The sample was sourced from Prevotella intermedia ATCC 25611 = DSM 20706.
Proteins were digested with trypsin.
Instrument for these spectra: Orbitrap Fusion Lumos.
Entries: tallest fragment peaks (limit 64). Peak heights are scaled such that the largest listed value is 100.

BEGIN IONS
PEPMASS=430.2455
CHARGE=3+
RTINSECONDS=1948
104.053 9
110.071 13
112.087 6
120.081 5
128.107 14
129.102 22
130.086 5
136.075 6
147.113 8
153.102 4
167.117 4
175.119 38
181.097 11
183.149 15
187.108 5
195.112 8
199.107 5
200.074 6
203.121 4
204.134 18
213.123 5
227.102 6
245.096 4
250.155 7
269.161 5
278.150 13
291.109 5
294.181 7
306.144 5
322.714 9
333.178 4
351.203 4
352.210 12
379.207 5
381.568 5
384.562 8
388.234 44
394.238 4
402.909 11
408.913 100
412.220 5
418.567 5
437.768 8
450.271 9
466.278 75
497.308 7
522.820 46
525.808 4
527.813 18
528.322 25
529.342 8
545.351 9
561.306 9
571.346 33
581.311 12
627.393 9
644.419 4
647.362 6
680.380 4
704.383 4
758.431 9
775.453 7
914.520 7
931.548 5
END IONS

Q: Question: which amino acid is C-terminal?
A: Arginine, R.

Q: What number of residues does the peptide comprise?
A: Length: 11 residues.

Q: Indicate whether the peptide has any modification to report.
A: Yes, as follows: oxidation on M1.

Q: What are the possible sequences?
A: M[Oxidation]PIGVMVTLRR
Estimated confidence: 99%

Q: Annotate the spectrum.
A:
ion	m/z
imm(M)	104.053
imm(R-NH3)	112.087
y1	175.119
b2-CH4SO	181.097
b2	245.096
b3-CH4SO	294.181
y5(2+)	322.714
b4-CH4SO	351.203
y6(2+)	388.234
p-CH4SO(3+)	408.913
y7(2+)	437.768
b5-CH4SO	450.271
y8(2+)	466.278
y9(2+)	522.820
y4-NH3	528.322
y4	545.351
y10(2+)	571.346
b6-CH4SO	581.311
y5-NH3	627.393
y5	644.419
b7-CH4SO	680.380
y6-NH3	758.431
y6	775.453
y8-NH3	914.520
y8	931.548